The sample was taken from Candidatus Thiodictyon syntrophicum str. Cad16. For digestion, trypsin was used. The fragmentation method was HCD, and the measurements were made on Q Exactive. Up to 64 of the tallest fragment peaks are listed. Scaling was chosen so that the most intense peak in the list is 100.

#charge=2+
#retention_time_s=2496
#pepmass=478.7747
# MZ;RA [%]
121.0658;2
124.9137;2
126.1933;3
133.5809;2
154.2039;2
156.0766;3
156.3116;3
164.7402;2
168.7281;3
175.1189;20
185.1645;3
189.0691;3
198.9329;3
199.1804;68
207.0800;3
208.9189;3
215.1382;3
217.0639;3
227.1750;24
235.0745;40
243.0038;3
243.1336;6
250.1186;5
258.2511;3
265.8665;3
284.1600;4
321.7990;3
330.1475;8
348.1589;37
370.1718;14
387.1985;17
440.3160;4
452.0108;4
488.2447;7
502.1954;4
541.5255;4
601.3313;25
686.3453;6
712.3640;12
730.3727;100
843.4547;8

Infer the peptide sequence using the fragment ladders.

For precursor m/z 478.7747 and charge 2+: neutral mass 955.535 Da.

Series: y; read from: C-terminus; start: water plus a proton (19.018):
y1 175.1189: +156.1011 = R
y3 387.1985: +212.0796 = possibly D + P
y4 488.2447: +101.0462 = T
y5 601.3313: +113.0866 = L/I
y6 730.3727: +129.0414 = E
y7 843.4547: +113.0820 = L/I
MH+ - last y ion: 113.09 = L/I

These steps get as far as LLELT[gap 212.0796]R, leaving the gaps open. Mass does not tell L from I, so L stands for either.

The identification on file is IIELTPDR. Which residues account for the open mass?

212.0796 = PD (calculated 212.080)
The peptide's calculated mass is 955.534 Da.

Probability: 99%
Fragment ions: y1 (175.12), y3 (387.20), y4 (488.24), y5 (601.33), y6 (730.37), y7 (843.45), b2 (227.18), y3-NH3 (370.17), y6-H2O (712.36), a2 (199.18), int. LT (215.14), int. IE (243.13)